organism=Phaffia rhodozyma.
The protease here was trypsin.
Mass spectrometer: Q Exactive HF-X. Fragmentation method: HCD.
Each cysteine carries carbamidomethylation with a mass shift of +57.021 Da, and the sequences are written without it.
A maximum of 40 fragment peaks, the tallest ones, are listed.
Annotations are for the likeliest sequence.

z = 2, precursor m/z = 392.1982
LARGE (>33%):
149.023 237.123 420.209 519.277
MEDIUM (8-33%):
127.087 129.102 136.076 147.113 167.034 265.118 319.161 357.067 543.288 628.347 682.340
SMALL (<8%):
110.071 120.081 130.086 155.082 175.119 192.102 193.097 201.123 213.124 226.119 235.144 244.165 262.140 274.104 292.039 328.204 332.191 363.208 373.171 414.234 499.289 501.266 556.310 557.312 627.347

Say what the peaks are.
147.113: y1+ +K, 262.140: y2+ +D, 319.161: y3+ +G, 420.209: y4+ +T, 519.277: y5+ +V, 682.340: y6+ +Y, 265.118: b2+ +TY, 129.102: y1-H2O+, 130.086: y1-NH3+, 501.266: y5-H2O+, 237.123: a2+, 201.123: internal-VT, 274.104: internal-TGD, 373.171: internal-VTGD, 136.076: Imm-Y

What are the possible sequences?
TYVTGDK
Certainty: confident

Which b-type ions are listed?
b2.

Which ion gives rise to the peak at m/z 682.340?
The ion y6+ gives the peak at m/z 682.340; it corresponds to the last 6 residues (YVTGDK), charge 1+.